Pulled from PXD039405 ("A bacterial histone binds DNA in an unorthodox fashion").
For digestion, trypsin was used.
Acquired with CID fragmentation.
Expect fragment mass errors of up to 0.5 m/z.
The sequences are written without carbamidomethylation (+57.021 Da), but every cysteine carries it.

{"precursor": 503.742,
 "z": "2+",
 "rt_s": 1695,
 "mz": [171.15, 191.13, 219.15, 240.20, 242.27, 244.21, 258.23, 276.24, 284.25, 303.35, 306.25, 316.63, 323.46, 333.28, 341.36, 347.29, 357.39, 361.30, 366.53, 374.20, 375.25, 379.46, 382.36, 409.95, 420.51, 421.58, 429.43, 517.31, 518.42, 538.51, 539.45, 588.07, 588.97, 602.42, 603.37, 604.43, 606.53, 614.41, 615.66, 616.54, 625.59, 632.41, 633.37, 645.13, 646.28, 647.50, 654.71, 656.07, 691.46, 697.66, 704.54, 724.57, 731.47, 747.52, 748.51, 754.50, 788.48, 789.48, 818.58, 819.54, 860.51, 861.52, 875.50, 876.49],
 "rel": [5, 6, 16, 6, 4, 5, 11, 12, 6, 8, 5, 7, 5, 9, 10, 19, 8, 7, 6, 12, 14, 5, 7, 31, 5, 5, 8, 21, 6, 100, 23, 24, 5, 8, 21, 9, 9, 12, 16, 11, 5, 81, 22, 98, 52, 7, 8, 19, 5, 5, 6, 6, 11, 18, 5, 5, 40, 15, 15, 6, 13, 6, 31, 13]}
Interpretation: MSGVYQGHK
Confidence: 0.99
Calculated monoisotopic mass: 1005.4702 Da | Explained intensity: 34% | Protein's organism: Bdellovibrio bacteriovorus | Neutral mass: 1005.469 Da | Residues whose order the peaks leave open: Y5-Q6
Marked peaks: y2 284.25; y3 341.36; y5 632.41; y6 731.47; y7 788.48; y8 875.50; b2 219.15; b3 276.24; b4 375.25; b8 860.51; y5-H2O 614.41; b3-H2O 258.23; a2 191.13; a4 347.29; y5 13C 633.37; y7 13C 789.48; b8 13C 861.52; y8 13C 876.49